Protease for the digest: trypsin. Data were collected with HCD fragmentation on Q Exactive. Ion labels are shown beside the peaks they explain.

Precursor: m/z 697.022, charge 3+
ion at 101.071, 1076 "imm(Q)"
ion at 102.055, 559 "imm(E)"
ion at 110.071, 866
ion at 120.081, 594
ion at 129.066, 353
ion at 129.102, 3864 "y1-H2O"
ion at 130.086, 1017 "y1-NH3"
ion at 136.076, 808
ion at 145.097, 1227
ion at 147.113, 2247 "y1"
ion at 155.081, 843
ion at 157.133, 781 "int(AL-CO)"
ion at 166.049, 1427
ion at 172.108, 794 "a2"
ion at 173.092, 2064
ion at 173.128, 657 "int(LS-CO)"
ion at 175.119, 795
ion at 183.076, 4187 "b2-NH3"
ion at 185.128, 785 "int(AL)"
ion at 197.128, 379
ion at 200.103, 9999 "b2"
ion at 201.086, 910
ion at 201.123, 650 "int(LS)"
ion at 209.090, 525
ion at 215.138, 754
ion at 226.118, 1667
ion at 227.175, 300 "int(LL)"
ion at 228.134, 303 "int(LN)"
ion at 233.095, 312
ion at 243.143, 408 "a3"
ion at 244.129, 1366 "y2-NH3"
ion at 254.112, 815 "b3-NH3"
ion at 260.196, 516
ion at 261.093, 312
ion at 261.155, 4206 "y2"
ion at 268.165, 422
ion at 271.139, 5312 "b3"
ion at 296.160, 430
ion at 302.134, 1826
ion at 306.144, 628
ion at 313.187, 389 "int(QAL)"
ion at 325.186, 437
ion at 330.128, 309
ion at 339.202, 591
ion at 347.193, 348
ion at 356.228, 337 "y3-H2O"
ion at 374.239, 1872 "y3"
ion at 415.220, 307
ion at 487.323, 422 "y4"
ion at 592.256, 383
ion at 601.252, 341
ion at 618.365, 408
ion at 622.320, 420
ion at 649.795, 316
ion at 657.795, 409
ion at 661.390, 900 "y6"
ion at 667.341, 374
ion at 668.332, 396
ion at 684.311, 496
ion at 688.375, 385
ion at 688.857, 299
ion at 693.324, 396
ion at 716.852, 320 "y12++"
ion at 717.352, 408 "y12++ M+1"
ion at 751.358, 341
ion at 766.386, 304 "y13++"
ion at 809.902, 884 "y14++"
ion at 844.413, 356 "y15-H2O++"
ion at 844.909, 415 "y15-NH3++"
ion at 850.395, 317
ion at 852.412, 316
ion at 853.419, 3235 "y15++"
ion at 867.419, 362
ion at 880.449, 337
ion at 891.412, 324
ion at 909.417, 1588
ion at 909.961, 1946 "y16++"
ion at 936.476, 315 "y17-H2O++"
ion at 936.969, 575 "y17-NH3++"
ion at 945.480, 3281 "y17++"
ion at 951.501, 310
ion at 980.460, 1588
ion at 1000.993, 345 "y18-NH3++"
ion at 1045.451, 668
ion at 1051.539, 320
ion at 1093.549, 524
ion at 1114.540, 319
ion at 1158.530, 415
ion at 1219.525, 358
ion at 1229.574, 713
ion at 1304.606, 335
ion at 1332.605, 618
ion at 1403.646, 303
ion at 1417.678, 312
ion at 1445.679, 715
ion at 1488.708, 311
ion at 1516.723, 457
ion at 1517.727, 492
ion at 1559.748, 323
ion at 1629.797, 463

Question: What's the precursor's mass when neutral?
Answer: With 1.00728 as the proton mass, (m/z − 1.00728) × 3 = 2088.044 Da.

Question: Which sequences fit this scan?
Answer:
- AQALSSVNREEQDSSLLNK	0.99